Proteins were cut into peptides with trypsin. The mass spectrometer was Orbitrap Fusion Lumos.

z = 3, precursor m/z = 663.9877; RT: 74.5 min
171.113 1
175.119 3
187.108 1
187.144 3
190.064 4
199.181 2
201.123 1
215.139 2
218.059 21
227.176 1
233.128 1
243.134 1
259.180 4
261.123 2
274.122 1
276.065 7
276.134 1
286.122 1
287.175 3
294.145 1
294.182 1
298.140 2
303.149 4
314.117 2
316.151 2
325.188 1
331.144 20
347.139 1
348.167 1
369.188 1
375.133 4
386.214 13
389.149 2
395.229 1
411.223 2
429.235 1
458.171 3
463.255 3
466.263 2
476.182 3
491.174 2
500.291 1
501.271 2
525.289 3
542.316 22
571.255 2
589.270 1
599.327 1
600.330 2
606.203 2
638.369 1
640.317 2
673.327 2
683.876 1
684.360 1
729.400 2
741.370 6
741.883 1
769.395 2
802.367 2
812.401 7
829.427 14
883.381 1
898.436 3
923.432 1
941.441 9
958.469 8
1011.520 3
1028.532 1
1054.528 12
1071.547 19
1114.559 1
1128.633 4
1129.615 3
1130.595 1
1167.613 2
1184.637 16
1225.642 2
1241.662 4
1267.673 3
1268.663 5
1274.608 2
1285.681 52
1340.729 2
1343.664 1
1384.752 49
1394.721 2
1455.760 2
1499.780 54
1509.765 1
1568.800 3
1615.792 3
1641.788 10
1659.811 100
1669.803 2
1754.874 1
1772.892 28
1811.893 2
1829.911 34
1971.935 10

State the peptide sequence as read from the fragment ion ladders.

The precursor, m/z 663.9877 with charge state 3+, has neutral mass 1988.941 Da.

Here is the y series, read from the C-terminus and starting from water plus a proton (19.018):
y1 175.119: +156.101 = R
y 386.214: +211.095 = a gap consistent with N + P
y 542.316: +156.102 = R
y 829.427: +287.111 = a gap consistent with T + W
y 958.469: +129.042 = E
y 1071.547: +113.078 = L/I
y 1184.637: +113.090 = L/I
y 1285.681: +101.044 = T
y 1384.752: +99.071 = V
y 1499.780: +115.028 = D
y 1659.811: +160.031 = C(+57.02)
y 1772.892: +113.081 = L/I
y 1829.911: +57.019 = G
Going from the last y ion to the whole peptide (MH+): 160.04 = C(+57.02)

b-ion ladder, read starting at the N-terminus, from a single proton (1.007):
b2 218.059: +217.052 = a gap consistent with C(+57.02) + G
b3 331.144: +113.085 = L/I
b4 491.174: +160.030 = C(+57.02)
b5 606.203: +115.029 = D

Putting the steps together: C(cam)GLC(cam)DVTLLE[287.111 Da]R[211.095 Da]R. This is not a full sequence. Leu and Ile weigh the same, so both are written L.

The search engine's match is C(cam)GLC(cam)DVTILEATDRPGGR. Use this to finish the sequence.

ATD accounts for the 287.111 gap (calc. 287.112).
PGG accounts for the 211.095 gap (calc. 211.096).
The whole peptide comes to 1988.941 Da, against 1988.941 measured.

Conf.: near certain, 99%
Fragment annotation: 171.113: internal GL, 175.119: y1+, 187.144: internal TI-CO, 190.064: a2+, 199.181: internal IL-CO, 201.123: internal VT, 215.139: internal TI, 218.059: b2+, 227.176: internal IL, 243.134: internal LE, 274.122: internal LC(cam), 276.065: internal C(cam)D, 298.140: internal DVT-H2O, 303.149: a3+, 316.151: internal DVT, 331.144: b3+, 369.188: y4-NH3+, 375.133: internal C(cam)DV, 386.214: y4+, 389.149: internal LC(cam)D, 429.235: internal DVTI, 476.182: internal C(cam)DVT, 491.174: b4+, 525.289: y5-NH3+, 542.316: y5+, 606.203: b5+, 640.317: y6-NH3+, 683.876: y13-H2O++, 741.370: y7-NH3+, 741.883: y14-NH3++, 812.401: y8-NH3+, 829.427: y8+, 941.441: y9-NH3+, 958.469: y9+, 1054.528: y10-NH3+, 1071.547: y10+, 1167.613: y11-NH3+, 1184.637: y11+, 1267.673: y12-H2O+, 1268.663: y12-NH3+, 1285.681: y12+, 1384.752: y13+, 1499.780: y14+, 1641.788: y15-H2O+, 1659.811: y15+, 1754.874: y16-H2O+, 1772.892: y16+, 1811.893: y17-H2O+, 1829.911: y17+